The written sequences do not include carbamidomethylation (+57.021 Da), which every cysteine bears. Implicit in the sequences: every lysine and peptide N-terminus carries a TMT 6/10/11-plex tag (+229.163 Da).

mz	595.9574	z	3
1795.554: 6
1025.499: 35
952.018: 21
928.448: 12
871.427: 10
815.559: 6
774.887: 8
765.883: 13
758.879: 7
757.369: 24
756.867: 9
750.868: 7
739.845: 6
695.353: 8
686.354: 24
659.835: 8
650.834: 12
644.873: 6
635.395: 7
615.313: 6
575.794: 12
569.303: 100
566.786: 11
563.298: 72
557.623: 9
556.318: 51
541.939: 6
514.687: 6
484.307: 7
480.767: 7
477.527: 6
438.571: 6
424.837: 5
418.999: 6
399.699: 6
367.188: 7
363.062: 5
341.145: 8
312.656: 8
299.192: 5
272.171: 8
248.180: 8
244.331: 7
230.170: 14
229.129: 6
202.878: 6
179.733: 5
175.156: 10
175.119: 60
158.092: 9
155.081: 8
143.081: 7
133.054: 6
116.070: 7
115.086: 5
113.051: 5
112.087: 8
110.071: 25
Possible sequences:
- S(+79.97)ARHPGGEEPAAAAR, 0.99
Formula: C68[13C]4H118N24[15N]O26P; Monoisotopic mass: 1784.8522 Da; Mass error: -1.0 ppm; Matched intensity: 52%; Cleavages seen: 8 of 14; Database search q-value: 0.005; Protein: PAS domain-containing protein (CHLRE_08g362050v5, A0A2K3DGK9); Residues: 1889-1903; Measured neutral mass: 1784.850 Da; Order not fixed by the main ion series: G7-E9, P10-A14
Annotation:
1795.554: 6 = ?
1025.499: 35 = y11
952.018: 21 = ?
928.448: 12 = y10
871.427: 10 = y9
815.559: 6 = ?
774.887: 8 = ?
765.883: 13 = ?
758.879: 7 = ?
757.369: 24 = ?
756.867: 9 = ?
750.868: 7 = ?
739.845: 6 = ?
695.353: 8 = y14 2+
686.354: 24 = b12-H3PO4 2+
659.835: 8 = y13 2+
650.834: 12 = b11-H3PO4 2+
644.873: 6 = ?
635.395: 7 = ?
615.313: 6 = b10-H3PO4 2+
575.794: 12 = ?
569.303: 100 = ?
566.786: 11 = b9-H3PO4 2+
563.298: 72 = p-H3PO4 3+
557.623: 9 = ?
556.318: 51 = y6
541.939: 6 = ?
514.687: 6 = ?
484.307: 7 = ?
480.767: 7 = ?
477.527: 6 = ?
438.571: 6 = ?
424.837: 5 = ?
418.999: 6 = ?
399.699: 6 = ?
367.188: 7 = ?
363.062: 5 = ?
341.145: 8 = internal PGGE
312.656: 8 = b3 2+
299.192: 5 = ?
272.171: 8 = ?
248.180: 8 = ?
244.331: 7 = ?
230.170: 14 = tag ion
229.129: 6 = y2-NH3
202.878: 6 = ?
179.733: 5 = ?
175.156: 10 = ?
175.119: 60 = y1
158.092: 9 = y1-NH3
155.081: 8 = internal PG
143.081: 7 = internal AA
133.054: 6 = ?
116.070: 7 = ?
115.086: 5 = internal AA-CO
113.051: 5 = ?
112.087: 8 = immonium R-NH3
110.071: 25 = immonium H

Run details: The sample was prepared from Chlamydomonas reinhardtii. The study asks how the kinase CDKL5 (LF5) is activated by LF2 and how its loss changes cilia in Chlamydomonas. Purified flagella from wild type and lf5 mutant cells, along with CDKL5 mutant and rescued strains, were compared by TMT-labelled proteomics and phosphoproteomics. Each run holds a TMT mix of several strains. Conditions of this sample: method: TMT 6-plex, Q Exactive Plus. Proteolysis was carried out with trypsin. Acquired with HCD fragmentation.